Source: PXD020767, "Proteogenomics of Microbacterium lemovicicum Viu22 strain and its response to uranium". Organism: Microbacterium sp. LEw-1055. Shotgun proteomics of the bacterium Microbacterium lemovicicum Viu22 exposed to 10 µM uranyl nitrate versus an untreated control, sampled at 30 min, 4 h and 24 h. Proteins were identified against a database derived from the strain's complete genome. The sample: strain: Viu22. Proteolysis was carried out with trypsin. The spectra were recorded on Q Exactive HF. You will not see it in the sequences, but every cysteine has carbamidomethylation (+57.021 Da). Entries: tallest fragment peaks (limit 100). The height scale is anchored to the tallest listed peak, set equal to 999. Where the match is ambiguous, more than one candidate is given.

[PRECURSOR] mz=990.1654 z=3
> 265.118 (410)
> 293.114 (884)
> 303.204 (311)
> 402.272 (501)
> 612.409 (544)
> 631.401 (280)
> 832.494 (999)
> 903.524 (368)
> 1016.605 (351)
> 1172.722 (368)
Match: EYISPTDQGFQDAMNVGVLAGYPIVGVK
Probability: 90%
Molecular formula: C134H206N32O42S
Calculated mass: 2967.4688 Da
Error: +1.9 ppm
Matched intensity: 87%
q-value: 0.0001
Order not shown by the fragments: E1-Y2, I3-V18, G21-Y22, P23-I24, G26-K28
Peaks accounted for:
265.118: a2
293.114: b2
303.204: y3
402.272: y4
612.409: y6
832.494: y8
903.524: y9
1016.605: y10